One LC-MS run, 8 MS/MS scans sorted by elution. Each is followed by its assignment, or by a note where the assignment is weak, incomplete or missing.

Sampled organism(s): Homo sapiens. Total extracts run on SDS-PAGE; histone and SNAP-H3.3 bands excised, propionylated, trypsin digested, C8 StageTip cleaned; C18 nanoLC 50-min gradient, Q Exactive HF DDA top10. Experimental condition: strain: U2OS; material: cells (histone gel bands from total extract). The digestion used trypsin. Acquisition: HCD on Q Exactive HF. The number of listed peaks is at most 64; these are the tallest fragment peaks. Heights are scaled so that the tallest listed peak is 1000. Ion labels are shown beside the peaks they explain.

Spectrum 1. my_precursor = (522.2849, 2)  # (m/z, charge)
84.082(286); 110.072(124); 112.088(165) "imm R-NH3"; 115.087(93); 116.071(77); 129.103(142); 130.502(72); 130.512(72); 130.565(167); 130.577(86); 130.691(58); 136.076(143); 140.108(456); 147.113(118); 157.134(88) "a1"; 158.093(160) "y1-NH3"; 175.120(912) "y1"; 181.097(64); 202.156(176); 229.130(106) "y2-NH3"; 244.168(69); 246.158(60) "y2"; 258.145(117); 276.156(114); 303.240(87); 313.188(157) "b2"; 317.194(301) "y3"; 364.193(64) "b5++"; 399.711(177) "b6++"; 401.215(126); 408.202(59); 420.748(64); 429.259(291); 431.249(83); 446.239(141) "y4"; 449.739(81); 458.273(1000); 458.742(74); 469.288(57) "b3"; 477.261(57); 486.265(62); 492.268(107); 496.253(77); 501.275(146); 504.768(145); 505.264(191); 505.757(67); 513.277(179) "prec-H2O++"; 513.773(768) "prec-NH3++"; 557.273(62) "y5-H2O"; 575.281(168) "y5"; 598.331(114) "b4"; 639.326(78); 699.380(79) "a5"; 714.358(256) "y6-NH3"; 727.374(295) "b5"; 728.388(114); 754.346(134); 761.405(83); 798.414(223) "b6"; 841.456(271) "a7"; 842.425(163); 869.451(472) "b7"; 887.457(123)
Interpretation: K[Propionyl]QREEAAR [85%]
Bonds covered: 6 of 7

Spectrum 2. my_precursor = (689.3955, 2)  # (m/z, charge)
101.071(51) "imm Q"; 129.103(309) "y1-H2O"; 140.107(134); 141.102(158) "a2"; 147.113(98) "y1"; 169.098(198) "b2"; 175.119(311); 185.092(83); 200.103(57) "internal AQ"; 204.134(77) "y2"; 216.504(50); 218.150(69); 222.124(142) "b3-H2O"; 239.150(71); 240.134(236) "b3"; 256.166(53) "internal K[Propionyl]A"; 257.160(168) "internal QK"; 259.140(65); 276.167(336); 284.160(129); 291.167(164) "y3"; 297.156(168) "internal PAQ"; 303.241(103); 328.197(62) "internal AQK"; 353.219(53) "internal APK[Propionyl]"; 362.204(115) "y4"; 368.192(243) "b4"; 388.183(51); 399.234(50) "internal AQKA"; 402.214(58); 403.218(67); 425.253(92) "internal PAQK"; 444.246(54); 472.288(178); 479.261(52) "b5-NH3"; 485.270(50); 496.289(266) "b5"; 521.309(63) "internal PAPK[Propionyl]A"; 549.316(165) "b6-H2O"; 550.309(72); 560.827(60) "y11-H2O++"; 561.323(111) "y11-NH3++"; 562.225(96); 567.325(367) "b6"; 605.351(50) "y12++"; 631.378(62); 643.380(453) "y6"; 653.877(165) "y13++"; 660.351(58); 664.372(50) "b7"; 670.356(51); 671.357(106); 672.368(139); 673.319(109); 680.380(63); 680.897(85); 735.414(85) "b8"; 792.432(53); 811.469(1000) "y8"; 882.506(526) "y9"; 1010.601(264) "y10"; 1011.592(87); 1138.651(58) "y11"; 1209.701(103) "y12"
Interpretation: APAQKAPAPK[Propionyl]ASGK [90%]
Bonds covered: 12 of 13

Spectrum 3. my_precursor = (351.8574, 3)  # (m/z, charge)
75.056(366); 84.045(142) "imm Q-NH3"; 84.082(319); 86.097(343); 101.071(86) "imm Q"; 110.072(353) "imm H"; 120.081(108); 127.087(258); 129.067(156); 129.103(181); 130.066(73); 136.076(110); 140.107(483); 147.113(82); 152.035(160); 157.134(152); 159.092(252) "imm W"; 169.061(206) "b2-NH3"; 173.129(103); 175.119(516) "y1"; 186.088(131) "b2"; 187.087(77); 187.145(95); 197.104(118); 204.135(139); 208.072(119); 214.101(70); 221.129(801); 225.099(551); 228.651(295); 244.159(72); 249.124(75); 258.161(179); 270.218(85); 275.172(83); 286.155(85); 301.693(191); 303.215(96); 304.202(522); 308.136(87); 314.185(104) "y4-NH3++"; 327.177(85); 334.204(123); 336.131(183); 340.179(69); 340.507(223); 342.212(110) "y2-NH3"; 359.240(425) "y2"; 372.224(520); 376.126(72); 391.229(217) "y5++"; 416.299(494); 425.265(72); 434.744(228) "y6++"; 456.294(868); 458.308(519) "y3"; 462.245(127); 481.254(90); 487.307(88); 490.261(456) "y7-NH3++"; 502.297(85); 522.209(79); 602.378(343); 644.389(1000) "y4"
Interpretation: GQSHWVK[Propionyl]R [90%]
Bonds covered: 6 of 7

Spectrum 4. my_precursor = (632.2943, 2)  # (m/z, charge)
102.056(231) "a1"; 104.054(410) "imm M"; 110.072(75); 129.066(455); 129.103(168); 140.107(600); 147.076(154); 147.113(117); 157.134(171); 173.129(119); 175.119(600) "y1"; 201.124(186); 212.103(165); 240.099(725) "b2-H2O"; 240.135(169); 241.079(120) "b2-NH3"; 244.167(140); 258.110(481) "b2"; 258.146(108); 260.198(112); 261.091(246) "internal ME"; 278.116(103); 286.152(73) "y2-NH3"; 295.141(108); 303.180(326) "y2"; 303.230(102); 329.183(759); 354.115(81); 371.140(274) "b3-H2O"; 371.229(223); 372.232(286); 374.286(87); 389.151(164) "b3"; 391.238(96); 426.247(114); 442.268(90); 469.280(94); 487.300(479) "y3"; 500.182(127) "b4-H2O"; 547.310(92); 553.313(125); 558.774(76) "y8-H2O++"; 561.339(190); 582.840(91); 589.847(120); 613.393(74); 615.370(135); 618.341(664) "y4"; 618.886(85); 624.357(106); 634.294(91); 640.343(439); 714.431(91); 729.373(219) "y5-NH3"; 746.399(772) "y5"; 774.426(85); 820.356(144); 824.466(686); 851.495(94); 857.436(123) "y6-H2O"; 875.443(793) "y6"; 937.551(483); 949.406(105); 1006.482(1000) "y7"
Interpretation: EQMEQMK[Propionyl]QR [90%]
Bonds covered: 7 of 8

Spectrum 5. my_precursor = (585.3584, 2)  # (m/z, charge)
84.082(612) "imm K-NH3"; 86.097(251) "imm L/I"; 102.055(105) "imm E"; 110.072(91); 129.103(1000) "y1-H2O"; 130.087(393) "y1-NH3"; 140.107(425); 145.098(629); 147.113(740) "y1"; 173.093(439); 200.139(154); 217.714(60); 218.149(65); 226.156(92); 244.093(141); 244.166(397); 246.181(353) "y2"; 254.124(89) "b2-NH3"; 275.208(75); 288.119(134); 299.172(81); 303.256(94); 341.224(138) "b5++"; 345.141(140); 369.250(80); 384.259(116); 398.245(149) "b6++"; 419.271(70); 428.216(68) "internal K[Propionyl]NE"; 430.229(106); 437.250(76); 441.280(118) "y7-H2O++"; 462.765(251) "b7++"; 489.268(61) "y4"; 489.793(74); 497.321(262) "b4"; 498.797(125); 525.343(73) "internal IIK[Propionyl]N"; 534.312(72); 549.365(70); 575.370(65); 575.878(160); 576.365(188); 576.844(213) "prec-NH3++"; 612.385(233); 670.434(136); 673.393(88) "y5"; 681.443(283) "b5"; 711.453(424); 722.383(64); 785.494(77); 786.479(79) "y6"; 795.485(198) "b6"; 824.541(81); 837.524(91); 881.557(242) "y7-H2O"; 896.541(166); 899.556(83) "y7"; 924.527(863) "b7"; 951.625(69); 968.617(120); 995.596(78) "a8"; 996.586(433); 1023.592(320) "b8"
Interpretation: NRIIK[Propionyl]NEVK [90%]
Bonds covered: 7 of 8

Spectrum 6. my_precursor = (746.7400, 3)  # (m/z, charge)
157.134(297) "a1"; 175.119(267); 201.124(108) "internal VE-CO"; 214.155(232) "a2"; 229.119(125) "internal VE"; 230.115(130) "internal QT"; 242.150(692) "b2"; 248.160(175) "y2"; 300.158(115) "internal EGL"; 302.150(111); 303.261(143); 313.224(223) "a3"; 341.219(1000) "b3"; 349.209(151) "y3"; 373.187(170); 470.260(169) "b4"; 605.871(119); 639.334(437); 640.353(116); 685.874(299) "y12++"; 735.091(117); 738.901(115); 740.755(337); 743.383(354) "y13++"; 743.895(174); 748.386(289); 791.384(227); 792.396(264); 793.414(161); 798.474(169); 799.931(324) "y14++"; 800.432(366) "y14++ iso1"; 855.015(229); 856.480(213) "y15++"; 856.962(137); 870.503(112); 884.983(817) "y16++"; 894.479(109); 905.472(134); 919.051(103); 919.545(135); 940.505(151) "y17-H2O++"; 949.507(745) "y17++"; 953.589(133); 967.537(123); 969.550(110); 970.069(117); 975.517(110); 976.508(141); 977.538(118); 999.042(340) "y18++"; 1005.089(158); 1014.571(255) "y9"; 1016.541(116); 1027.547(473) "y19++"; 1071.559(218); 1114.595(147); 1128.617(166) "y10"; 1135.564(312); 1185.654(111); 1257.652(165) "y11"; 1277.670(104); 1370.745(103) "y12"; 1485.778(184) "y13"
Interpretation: K[Propionyl]GVEGLIDIENPNRVAQTTK [90%]
Bonds covered: 13 of 19

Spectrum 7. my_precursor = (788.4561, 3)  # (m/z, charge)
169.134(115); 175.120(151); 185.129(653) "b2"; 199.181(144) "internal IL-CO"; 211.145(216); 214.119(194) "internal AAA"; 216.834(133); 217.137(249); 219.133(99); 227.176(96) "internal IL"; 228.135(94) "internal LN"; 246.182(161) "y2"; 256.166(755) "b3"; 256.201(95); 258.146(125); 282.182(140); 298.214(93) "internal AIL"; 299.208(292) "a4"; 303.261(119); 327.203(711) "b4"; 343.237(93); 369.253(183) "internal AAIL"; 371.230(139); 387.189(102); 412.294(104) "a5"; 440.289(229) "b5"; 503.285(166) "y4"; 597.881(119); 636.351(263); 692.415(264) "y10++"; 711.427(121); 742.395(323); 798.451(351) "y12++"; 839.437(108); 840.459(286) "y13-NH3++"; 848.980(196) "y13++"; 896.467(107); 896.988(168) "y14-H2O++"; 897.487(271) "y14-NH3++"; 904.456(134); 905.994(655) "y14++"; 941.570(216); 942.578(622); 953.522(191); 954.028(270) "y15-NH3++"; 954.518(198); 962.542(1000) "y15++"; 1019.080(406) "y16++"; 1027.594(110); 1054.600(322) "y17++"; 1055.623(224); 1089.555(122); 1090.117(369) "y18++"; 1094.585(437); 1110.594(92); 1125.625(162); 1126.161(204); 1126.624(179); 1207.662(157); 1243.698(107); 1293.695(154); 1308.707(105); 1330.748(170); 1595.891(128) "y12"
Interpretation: IAAAILNTPDLRK[Propionyl]QWLQEVK [70%]

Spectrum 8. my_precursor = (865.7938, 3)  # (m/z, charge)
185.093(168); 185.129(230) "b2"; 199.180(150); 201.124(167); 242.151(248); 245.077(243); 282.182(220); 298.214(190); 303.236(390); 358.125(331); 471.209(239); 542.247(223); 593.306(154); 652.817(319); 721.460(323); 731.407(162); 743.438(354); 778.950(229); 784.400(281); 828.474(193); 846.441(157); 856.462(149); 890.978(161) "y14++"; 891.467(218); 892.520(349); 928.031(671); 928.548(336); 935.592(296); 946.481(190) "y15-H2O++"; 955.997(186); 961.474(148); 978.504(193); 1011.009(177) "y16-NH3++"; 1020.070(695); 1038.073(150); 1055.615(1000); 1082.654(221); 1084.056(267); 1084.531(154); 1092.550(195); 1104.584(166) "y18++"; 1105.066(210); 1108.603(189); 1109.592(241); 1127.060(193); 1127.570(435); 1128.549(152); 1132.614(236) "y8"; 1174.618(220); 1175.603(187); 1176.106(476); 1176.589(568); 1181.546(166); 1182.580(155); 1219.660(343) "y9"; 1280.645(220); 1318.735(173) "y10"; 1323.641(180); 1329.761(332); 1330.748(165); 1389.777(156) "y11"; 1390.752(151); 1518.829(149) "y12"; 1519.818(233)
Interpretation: AITTGLQEYVEAVSFQHFIK[Propionyl]TR isolated at M+1 [40%]